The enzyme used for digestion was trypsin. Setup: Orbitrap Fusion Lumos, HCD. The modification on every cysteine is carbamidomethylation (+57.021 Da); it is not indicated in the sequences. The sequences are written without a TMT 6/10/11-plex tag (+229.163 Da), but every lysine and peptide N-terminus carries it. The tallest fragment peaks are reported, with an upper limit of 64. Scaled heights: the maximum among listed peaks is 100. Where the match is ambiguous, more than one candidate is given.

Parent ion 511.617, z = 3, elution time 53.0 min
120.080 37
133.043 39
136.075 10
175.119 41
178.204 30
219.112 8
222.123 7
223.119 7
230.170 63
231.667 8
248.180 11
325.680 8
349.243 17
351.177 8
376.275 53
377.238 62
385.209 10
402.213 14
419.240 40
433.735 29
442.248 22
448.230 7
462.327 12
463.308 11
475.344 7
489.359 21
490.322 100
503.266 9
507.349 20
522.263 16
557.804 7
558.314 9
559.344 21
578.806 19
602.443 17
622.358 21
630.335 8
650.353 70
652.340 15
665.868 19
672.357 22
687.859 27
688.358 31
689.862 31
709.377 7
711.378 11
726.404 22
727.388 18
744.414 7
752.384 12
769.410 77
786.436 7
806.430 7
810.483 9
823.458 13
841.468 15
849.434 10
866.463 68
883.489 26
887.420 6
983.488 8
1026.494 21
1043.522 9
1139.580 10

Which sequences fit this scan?
FICPPNRPFR - near certain, 99%

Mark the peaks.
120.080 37 Imm-F
133.043 39 Imm-C(cam)
136.075 10 unknown
175.119 41 y1+
178.204 30 unknown
219.112 8 unknown
222.123 7 unknown
223.119 7 unknown
230.170 63 cleaved tag
231.667 8 unknown
248.180 11 unknown
325.680 8 unknown
349.243 17 a1+
351.177 8 unknown
376.275 53 unknown
377.238 62 b1+
385.209 10 y6-NH3++
402.213 14 y3-NH3+
419.240 40 y3+
433.735 29 y7-NH3++
442.248 22 y7++
448.230 7 unknown
462.327 12 a2+
463.308 11 unknown
475.344 7 unknown
489.359 21 unknown
490.322 100 b2+
503.266 9 unknown
507.349 20 unknown
522.263 16 y8++
557.804 7 b7++
558.314 9 y4-NH3+
559.344 21 unknown
578.806 19 y9++
602.443 17 unknown
622.358 21 a3+
630.335 8 unknown
650.353 70 b3+
652.340 15 unknown
665.868 19 unknown
672.357 22 y5-NH3+
687.859 27 unknown
688.358 31 unknown
689.862 31 unknown
709.377 7 PPNRPF internal
711.378 11 unknown
726.404 22 unknown
727.388 18 unknown
744.414 7 unknown
752.384 12 unknown
769.410 77 y6-NH3+
786.436 7 y6+
806.430 7 unknown
810.483 9 unknown
823.458 13 unknown
841.468 15 unknown
849.434 10 unknown
866.463 68 y7-NH3+
883.489 26 y7+
887.420 6 unknown
983.488 8 unknown
1026.494 21 y8-NH3+
1043.522 9 y8+
1139.580 10 y9-NH3+

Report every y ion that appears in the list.
y1, y3, y6, y7, y8 and y9.